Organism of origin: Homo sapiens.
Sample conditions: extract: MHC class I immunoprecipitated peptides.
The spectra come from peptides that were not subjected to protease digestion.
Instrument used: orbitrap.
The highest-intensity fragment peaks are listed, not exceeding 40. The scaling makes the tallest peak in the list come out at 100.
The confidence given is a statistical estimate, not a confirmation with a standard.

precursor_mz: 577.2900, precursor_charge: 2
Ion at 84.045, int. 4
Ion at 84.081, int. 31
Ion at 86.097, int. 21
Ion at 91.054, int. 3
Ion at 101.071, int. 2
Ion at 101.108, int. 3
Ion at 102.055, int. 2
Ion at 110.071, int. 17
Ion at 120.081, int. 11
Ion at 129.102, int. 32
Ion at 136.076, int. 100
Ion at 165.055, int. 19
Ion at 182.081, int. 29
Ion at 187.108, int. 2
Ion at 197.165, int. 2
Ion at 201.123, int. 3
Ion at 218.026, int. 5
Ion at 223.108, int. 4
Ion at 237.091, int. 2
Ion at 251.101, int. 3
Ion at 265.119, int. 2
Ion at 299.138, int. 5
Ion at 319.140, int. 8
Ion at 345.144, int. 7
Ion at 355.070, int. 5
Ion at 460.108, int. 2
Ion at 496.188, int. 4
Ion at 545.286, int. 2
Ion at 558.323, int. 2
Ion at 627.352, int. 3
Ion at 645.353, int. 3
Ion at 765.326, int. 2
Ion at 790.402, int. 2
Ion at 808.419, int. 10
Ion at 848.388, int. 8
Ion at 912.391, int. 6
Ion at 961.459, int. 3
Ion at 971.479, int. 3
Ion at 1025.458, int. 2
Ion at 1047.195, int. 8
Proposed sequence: KLFLEGM[+15.9949]HY
How sure: 0.99
Modifications: oxidation on M7
Formula: C54H80N12O14S
Mass error: +1.5 ppm
Measured neutral mass: 1152.565 Da
Residues the ladder does not order: K1-L2, L4-M7
Fragment assignments: {"182.081": "y1 +Y", "319.140": "y2 +H", "765.326": "y6", "912.391": "y7 +F", "848.388": "y7-CH4SO", "101.108": "a1", "545.286": "precursor-CH4SO^2", "84.045": "Imm-E-H2O", "84.081": "Imm-K-NH3", "86.097": "Imm-L/I", "102.055": "Imm-E", "110.071": "Imm-H", "120.081": "Imm-F", "136.076": "Imm-Y"}